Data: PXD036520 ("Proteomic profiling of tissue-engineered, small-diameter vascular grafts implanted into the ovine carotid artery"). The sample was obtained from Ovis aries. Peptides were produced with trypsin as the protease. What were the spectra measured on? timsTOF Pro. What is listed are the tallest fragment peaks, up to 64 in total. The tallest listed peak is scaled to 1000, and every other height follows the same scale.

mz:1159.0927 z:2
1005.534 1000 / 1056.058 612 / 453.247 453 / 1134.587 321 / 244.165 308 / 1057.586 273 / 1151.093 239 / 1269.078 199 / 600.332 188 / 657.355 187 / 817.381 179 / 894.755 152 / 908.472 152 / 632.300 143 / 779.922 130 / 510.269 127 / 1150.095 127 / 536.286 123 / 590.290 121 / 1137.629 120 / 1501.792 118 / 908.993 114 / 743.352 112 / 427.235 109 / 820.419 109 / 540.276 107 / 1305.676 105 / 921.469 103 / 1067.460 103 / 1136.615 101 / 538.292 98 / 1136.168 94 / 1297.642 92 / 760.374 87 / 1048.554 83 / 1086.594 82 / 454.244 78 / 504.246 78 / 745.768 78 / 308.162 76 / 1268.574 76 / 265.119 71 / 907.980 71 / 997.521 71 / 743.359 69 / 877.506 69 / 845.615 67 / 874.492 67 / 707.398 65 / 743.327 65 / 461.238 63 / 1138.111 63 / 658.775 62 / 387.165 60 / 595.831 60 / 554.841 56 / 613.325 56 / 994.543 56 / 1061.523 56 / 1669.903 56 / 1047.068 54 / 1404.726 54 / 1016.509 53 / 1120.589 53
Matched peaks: y(2) (244.17); internal TY (265.12); b(3)-H2O (387.17); internal PVQQ (453.25); b(4) (504.25); internal PVQQG (510.27); y(6) (600.33); b(5) (632.30); y(7) (657.36); b(6)-NH3 (743.33); b(6) (760.37); b(7) (817.38); y(8) (820.42); y(9) (921.47); y(20)^2 (1005.53); y(21)-H2O^2 (1047.07); y(21)^2 (1056.06); y(11) (1134.59); precursor-H2O^2 (1150.10); b(12) (1297.64)
Top hit: (+43.01)-YTPVQQGPVGINVTYGGDAIPK (very likely)
Mods: carbamylation on the N-terminus; Calculated monoisotopic mass: 2316.1750 Da; Precursor mass error: -1.8 ppm; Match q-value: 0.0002; Residues the ladder does not order: P3-V4, P8-I11, G17-I20, P21-K22